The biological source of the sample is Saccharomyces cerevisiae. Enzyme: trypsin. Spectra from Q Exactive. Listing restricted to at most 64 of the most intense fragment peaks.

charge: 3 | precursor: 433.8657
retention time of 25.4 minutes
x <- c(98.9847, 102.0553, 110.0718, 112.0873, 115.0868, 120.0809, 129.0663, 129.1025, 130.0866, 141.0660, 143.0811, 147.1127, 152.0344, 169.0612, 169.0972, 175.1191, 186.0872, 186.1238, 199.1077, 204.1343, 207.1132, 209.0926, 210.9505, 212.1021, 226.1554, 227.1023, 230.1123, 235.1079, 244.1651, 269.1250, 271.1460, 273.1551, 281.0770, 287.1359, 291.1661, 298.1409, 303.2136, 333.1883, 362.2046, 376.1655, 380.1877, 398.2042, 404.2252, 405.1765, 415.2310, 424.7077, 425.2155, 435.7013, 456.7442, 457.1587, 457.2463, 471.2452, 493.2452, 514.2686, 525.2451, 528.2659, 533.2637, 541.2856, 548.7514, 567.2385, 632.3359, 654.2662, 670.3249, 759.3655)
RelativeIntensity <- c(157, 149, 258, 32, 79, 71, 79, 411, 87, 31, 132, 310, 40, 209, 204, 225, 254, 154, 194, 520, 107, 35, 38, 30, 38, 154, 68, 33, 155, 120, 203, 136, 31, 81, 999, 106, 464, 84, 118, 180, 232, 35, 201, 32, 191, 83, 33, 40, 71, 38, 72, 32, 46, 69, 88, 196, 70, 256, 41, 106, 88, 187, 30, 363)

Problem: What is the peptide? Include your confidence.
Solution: GQEPEPEDDKR (almost certain)

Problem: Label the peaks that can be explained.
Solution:
imm(E)	102.0553
imm(R-NH3)	112.0873
b2-NH3+	169.0612
y1+	175.1191
b2+	186.0872
a3+	287.1359
y2+	303.2136
y6++	380.1877
y7-H2O++	435.7013
int(PEDD)	457.1587
y4+	533.2637
y9-H2O++	548.7514
y6+	759.3655

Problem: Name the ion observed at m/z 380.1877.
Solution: m/z 380.1877 is assigned as y6++, that is, the last 6 residues (PEDDKR), charge 2+.

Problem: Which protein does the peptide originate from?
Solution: Putative ATP-dependent RNA helicase YLR419W (YLR419W, Q06698), residues 32 to 42.

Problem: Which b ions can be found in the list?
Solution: b2.